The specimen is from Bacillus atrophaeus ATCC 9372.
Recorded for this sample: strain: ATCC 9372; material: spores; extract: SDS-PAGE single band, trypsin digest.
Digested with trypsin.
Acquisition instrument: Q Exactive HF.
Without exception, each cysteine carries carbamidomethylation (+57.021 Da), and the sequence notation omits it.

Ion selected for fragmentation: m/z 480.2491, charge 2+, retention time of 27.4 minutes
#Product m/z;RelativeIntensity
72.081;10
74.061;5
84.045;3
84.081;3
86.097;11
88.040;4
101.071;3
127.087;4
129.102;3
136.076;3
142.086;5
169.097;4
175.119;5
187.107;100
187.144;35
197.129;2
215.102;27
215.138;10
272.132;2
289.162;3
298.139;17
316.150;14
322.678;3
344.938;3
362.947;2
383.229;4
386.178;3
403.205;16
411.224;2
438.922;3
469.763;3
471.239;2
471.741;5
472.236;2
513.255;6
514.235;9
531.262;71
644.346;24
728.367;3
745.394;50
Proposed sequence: DVTIQNNR
Confidence in the match: 99%
Modified residues: none | Elemental formula: C38H66N14O15 | Theoretical neutral mass: 958.4832 Da | Explained intensity: 91% | Bonds covered: 6 of 7 | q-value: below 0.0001
Fragment matches:
imm V: 72.08
imm T: 74.06
imm Q-NH3: 84.05
imm L/I: 86.10
a_1: 88.04
imm Q: 101.07
y_1: 175.12
a_2: 187.11
int(TI-CO): 187.14
int(TI-H2O): 197.13
b_2: 215.10
int(TI): 215.14
y_2-NH3: 272.13
y_2: 289.16
b_3-H2O: 298.14
b_3: 316.15
y_5²⁺: 322.68
y_3-NH3: 386.18
y_3: 403.21
b_4-H2O: 411.22
p-H2O²⁺: 471.24
y_4-H2O: 513.26
y_4-NH3: 514.24
y_4: 531.26
y_5: 644.35
y_6-NH3: 728.37
y_6: 745.39